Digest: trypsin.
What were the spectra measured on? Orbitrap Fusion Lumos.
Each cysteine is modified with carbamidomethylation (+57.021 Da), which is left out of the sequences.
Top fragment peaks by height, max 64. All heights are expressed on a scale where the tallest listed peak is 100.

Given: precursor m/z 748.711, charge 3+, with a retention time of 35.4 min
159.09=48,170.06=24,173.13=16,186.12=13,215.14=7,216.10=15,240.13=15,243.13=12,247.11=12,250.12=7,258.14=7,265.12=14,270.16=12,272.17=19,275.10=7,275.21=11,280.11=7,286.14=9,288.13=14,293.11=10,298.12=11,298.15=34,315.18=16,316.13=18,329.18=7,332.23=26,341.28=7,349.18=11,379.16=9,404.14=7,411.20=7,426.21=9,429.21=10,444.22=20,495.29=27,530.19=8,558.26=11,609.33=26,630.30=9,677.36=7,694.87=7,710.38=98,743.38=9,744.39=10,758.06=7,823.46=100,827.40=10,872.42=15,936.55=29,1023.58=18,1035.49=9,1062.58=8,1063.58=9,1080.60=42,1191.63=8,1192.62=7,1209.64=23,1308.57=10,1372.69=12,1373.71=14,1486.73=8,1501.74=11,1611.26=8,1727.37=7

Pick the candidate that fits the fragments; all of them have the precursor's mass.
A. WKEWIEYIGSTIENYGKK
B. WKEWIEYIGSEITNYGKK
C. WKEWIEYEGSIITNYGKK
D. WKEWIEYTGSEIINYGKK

Select C (WKEWIEYEGSIITNYGKK). Matched b and y ions per candidate: 13 for A, 15 for B, 19 for C and 13 for D.

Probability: 99%
Assignments: 159.09: imm. W; 186.12: int(GK); 215.14: int(IT); 216.10: int(TN); 240.13: int(KE-H2O); 243.13: int(IE); 258.14: int(KE); 265.12: int(EY-CO); 275.10: int(EY-H2O); 275.21: y2; 288.13: int(EW-CO); 293.11: int(EY); 298.12: int(EW-H2O); 298.15: b2-NH3; 315.18: b2; 316.13: int(EW); 329.18: int(ITN); 332.23: y3; 349.18: int(YGK); 379.16: int(TNY); 411.20: int(EWI-H2O); 426.21: b3-H2O; 429.21: int(EWI); 444.22: b3; 495.29: y4; 558.26: int(EWIE); 609.33: y5; 630.30: b4; 710.38: y6; 743.38: b5; 823.46: y7; 872.42: b6; 936.55: y8; 1023.58: y9; 1035.49: b7; 1062.58: y10-H2O; 1063.58: y10-H2O iso1; 1080.60: y10; 1191.63: y11-H2O; 1192.62: y11-NH3; 1209.64: y11; 1308.57: b10; 1372.69: y12; 1373.71: y12 iso1; 1501.74: y13